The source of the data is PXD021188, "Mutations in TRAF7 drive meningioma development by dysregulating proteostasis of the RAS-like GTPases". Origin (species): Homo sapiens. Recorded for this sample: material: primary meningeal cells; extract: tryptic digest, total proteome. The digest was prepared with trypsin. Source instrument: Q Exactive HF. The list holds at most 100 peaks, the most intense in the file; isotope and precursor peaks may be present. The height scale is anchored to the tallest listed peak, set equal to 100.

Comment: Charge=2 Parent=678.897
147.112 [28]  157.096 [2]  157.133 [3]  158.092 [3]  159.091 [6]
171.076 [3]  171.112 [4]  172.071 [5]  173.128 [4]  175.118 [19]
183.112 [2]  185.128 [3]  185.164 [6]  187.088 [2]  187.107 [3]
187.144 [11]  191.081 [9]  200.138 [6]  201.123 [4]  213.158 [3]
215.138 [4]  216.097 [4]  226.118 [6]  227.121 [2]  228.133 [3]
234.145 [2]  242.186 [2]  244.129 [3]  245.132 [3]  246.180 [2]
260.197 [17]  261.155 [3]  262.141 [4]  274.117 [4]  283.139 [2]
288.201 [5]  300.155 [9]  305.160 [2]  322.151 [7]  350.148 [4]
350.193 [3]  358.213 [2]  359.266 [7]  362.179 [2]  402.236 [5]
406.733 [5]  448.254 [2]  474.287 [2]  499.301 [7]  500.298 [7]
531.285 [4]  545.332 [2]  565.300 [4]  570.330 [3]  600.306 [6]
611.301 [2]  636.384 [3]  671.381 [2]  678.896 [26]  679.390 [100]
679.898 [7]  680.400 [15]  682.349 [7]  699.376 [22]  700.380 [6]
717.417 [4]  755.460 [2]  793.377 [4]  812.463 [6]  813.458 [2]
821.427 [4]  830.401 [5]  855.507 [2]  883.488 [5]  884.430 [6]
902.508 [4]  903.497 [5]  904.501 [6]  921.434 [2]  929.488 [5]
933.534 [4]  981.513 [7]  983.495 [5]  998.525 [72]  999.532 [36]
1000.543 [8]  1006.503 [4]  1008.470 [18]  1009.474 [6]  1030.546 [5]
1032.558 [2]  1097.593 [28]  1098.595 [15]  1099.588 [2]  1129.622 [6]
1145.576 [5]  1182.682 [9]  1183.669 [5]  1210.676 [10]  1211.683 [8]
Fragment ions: 147.112 [y1] | 260.197 [y2] | 359.266 [y3] | 474.287 [y4] | 545.332 [y5] | 600.306 [b5] | 699.376 [b6] | 350.193 [b6++] | 812.463 [b7] | 406.733 [b7++] | 883.488 [b8] | 998.525 [b9] | 1097.593 [b10] | 1210.676 [b11] | 242.186 [y2-H2O] | 1182.682 [y11-H2O] | 1183.669 [y11-NH3] | 682.349 [b6-NH3] | 981.513 [b9-NH3] | 671.381 [a6] | 855.507 [a8] | 678.896 [parent++] | 157.133 [internal LA-CO] | 173.128 [internal TV-CO] | 183.112 [internal TV-H2O] | 185.128 [internal LA] | 185.164 [internal VL-CO] | 201.123 [internal TV] | 213.158 [internal VL] | 216.097 [internal NT] | 300.155 [internal LAD] | 700.380 [b6 iso1] | 999.532 [b9 iso1] | 1000.543 [b9 iso2] | 1098.595 [b10 iso1] | 1211.683 [b11 iso1]
Shortlist:
- REVNTVLADVIK [99%]
Modified residues: none; Chemical formula: C59H105N17O19; Bonds covered: 7 of 11; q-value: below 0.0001; Organism: Homo sapiens; Measured neutral mass: 1355.779 Da